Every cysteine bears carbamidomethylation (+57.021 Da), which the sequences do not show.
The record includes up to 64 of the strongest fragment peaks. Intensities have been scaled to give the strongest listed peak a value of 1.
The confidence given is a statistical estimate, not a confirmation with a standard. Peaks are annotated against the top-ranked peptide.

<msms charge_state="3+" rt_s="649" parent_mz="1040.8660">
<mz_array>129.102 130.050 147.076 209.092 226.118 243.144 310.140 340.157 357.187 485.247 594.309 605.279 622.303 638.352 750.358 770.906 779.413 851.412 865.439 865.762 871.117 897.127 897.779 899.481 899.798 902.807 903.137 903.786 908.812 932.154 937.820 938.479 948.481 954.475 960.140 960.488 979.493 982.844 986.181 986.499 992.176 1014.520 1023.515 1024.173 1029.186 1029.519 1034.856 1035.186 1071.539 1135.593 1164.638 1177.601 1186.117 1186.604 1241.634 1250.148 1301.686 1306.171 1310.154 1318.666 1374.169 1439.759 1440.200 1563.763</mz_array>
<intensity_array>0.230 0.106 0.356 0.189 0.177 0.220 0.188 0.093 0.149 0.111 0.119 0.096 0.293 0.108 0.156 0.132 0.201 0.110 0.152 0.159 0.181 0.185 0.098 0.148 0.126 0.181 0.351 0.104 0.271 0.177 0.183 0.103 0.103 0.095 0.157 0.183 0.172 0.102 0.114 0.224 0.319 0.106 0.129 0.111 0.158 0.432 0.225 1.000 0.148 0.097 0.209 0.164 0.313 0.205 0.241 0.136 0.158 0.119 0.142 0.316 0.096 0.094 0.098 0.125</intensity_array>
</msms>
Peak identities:
y1 +Q: 147.076
y2 +Y: 310.140
y5 +KIS: 638.352
y10: 1164.638
y11 +H: 1301.686
y13(2+) +QQ: 779.413
y17(2+): 1014.520
y18(2+) +N: 1071.539
y19(2+) +K: 1135.593
y20(2+) +T: 1186.117
y21(2+) +Q: 1250.148
y22(2+) +H: 1318.666
b2 +NK: 243.144
b3 +N: 357.187
b4 +Q: 485.247
b5 +H: 622.303
b6 +Q: 750.358
b7 +T: 851.412
b8 +K: 979.493
b13: 1563.763
b22(2+): 1306.171
y1-NH3: 130.050
y13-NH3(2+): 770.906
y20-NH3(2+): 1177.601
y21-NH3(2+): 1241.634
y22-NH3(2+): 1310.154
y23-NH3(2+): 1374.169
b2-NH3: 226.118
b3-NH3: 340.157
b5-NH3: 605.279
a5: 594.309
precursor-H2O(3+): 1034.856
precursor-NH3(3+): 1035.186
Peptide call: NKNQHQTKNLNQDQQHGRKANKISYQ (firm)
Elemental formula: C129H210N48O43 | Calculated monoisotopic mass: 3119.5721 Da | From protein: Semenogelin-1 (SEMG1, P04279) | Protein's organism: Homo sapiens | Neutral mass: 3119.576 Da | Residues whose order the peaks leave open: N1-K2, L10-D13, G17-N21, I23-S24

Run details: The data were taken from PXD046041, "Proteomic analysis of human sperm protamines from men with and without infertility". Sample: Homo sapiens. Sample conditions: material: sperm; extract: acid-extracted protamines, gel bands of protamine 1 and 2. Protease for the digest: chymotrypsin. The mass spectrometer used for acquisition was Orbitrap Fusion Lumos.